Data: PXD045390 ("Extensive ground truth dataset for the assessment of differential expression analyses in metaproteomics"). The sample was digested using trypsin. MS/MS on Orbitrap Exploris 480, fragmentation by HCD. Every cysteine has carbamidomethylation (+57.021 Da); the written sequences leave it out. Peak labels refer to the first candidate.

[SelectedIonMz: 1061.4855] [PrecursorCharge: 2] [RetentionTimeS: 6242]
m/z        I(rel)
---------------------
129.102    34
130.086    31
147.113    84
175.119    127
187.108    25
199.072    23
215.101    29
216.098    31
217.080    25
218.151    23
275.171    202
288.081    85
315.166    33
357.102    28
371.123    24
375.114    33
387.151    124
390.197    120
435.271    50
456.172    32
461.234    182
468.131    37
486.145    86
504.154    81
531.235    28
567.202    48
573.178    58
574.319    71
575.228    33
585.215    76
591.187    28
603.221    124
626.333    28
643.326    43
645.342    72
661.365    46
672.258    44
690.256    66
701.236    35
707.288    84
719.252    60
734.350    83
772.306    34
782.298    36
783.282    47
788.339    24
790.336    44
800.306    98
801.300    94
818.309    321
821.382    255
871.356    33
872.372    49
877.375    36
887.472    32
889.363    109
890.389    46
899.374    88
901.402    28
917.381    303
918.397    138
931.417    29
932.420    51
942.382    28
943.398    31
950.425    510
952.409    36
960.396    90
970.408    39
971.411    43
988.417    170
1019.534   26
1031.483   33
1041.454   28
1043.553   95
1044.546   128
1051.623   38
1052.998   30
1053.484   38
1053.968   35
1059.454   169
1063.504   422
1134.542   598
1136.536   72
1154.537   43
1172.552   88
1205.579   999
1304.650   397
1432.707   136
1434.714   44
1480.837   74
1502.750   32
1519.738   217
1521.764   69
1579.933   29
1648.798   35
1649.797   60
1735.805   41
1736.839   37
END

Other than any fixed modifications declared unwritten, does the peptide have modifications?
No reportable modification.

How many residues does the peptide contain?
21 amino acid residues.

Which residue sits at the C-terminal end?
K = lysine.

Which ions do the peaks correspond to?
mz,ion
147.113,y1+
218.151,y2+
275.171,y3+
390.197,y4+
461.234,y5+
574.319,y6+
734.350,y7+
821.382,y8+
950.425,y9+
1063.504,y10+
1134.542,y11+
1205.579,y12+
1304.650,y13+
1432.707,y14+
1519.738,y15+
1648.798,y16+
1735.805,y17+
215.101,b2+
387.151,b4+
603.221,b6+
690.256,b7+
818.309,b8+
917.381,b9+
988.417,b10+
1059.454,b11+
1172.552,b12+
129.102,y1-H2O+
130.086,y1-NH3+
932.420,y9-H2O+
456.172,b5-H2O+
585.215,b6-H2O+
800.306,b8-H2O+
899.374,b9-H2O+
970.408,b10-H2O+
1041.454,b11-H2O+
1154.537,b12-H2O+
187.108,a2+
575.228,a6+
199.072,internal SE-H2O
216.098,internal SQ
217.080,internal SE
288.081,internal DGD
315.166,internal SQV
375.114,internal DGDS
971.411,b10-H2O+ isotope
1649.797,y16+ isotope

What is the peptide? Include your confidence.
VDGDSESQVAAIESCIADGAK, 99%

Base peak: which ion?
m/z 1205.579 is identified as y12+, representing the last 12 residues (AAIESCIADGAK), charge 1+.

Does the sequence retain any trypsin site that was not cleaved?
Zero.